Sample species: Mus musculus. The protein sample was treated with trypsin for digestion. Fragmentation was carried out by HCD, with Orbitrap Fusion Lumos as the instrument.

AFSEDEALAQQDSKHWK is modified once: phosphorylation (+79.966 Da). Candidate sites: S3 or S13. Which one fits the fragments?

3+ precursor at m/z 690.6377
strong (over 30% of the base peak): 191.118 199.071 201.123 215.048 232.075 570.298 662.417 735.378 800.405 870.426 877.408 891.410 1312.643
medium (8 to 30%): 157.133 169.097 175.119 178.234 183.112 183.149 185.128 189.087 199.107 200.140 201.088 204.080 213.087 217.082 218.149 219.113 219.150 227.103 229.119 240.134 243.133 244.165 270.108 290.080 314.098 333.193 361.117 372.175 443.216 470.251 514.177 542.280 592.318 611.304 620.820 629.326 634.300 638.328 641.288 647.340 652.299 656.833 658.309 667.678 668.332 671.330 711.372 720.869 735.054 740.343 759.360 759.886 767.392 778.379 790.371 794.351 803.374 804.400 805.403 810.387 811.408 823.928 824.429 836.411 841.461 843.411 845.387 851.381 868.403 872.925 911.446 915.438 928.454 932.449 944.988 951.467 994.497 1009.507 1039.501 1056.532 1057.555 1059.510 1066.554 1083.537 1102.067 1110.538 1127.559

y13 2+ at 778.379, y6 at 800.405 and y7 at 928.454: consistent with S3, not with S13. Assigned site S3: AFS[Phospho]EDEALAQQDSKHWK.

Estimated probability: 99%
Interpreted peaks: 333.193 [y2], 470.251 [y3], 800.405 [y6], 928.454 [y7], 1056.532 [y8], 1127.559 [y9], 620.820 [y10 2+], 720.869 [y12 2+], 778.379 [y13 2+], 219.113 [b2], 911.446 [y7-NH3], 1039.501 [y8-NH3], 1110.538 [y9-NH3], 647.340 [y11-H2O 2+], 877.408 [y15-H3PO4 2+], 191.118 [a2]